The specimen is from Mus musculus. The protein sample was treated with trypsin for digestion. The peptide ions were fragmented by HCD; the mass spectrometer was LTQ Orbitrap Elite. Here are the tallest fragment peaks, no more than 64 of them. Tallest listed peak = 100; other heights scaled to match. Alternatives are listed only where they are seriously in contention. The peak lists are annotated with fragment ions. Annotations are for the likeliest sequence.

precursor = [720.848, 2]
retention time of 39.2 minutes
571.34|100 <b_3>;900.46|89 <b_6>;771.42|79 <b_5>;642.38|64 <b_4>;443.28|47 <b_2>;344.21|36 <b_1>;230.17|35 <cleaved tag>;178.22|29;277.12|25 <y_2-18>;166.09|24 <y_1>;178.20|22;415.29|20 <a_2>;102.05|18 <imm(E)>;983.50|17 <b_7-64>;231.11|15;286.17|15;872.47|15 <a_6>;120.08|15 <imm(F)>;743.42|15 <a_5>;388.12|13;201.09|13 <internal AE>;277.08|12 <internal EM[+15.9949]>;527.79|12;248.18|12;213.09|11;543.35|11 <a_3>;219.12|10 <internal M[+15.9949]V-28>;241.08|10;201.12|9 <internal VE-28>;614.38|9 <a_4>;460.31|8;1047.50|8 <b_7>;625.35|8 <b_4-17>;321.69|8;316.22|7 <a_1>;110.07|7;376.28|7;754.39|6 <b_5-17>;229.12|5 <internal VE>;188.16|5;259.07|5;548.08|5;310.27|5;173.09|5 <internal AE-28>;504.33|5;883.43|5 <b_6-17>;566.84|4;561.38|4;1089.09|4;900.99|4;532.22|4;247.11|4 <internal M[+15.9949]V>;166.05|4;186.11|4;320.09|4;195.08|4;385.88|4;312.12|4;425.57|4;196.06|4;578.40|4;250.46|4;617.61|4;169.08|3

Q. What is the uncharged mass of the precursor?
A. 1439.681 Da, which is the difference m/z − 1.00728 multiplied by 2.

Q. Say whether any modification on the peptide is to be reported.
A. Yes, report a TMT 6/10/11-plex tag on the N-terminus and oxidation on M7.

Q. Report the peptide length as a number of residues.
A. A total of 10 residues.

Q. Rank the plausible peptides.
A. [+229.1629]-NVQAEEM[+15.9949]VEF (confident)